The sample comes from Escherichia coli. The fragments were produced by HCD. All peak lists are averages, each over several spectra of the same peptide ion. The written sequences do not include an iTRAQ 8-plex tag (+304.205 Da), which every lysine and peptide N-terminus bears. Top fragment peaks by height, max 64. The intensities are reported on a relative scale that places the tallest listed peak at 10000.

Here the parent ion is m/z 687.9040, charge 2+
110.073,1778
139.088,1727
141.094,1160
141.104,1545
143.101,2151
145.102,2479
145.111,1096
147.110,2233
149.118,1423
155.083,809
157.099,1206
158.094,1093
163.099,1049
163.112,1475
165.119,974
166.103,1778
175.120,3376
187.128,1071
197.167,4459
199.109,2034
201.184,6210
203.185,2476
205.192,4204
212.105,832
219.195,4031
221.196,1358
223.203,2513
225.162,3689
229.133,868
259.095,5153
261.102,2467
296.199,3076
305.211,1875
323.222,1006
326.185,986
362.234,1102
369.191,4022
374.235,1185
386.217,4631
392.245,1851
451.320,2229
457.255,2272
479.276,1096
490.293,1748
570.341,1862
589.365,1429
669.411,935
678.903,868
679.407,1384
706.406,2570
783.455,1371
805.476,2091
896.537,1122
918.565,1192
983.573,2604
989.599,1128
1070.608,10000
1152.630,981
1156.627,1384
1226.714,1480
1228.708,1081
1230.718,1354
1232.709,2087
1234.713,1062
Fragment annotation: [(175.120, "y1 +R"), (386.217, "y4 +PGG"), (457.255, "y5 +A"), (229.133, "y5²⁺"), (570.341, "y6 +L"), (669.411, "y7 +V"), (783.455, "y8 +N"), (896.537, "y9 +L"), (983.573, "y10 +S"), (392.245, "b1 +S"), (479.276, "b2 +S"), (706.406, "b4 +LN"), (805.476, "b5 +V"), (918.565, "b6 +L"), (989.599, "b7 +A"), (158.094, "y1-NH3"), (369.191, "y4-NH3"), (678.903, "p-H2O²⁺"), (212.105, "internal-PGG"), (305.211, "cleaved tag"), (679.407, "p-H2O²⁺ isotope")]
Best match: SSLNVLAPGGR (very strong)
Elemental formula: C52[13C]7H103N18[15N]O18
Calculated mass: 1373.7934 Da
Backbone bonds with an ion: 8 of 10
Protein's organism: Escherichia coli